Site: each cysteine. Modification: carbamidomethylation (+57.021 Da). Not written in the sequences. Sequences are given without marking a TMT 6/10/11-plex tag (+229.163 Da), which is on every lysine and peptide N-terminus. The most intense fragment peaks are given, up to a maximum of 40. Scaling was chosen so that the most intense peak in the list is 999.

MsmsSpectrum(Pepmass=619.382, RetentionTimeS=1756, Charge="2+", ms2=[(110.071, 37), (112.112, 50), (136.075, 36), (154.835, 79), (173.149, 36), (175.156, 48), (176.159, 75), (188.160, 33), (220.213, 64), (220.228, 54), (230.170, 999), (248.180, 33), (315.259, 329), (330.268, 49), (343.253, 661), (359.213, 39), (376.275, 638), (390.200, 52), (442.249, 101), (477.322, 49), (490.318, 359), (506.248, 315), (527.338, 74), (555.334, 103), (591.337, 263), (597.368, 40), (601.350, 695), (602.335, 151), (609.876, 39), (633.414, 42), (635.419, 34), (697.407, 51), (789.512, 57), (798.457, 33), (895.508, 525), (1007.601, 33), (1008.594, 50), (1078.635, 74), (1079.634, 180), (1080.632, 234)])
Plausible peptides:
  LPTGYTK 99%
Chemical formula: C52[13C]8H98N10[15N]2O15
Calculated mass: 1236.7484 Da
Bonds covered: 5 of 6
Species: Oceanidesulfovibrio marinus
Peak assignments: 230.170 [intact tag], 343.253 [b1], 376.275 [y1], 895.508 [y6], 315.259 [a1], 697.407 [y4], 477.322 [y2], 136.075 [immonium Y], 798.457 [y5]

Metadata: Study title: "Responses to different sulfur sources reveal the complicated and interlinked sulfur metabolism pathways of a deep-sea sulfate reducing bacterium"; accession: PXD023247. The sample was obtained from Oceanidesulfovibrio marinus. Conditions of this sample: run type: fraction series; strain: CS1; material: cells. Protein digestion was performed with trypsin. Measured on Q Exactive Plus (HCD).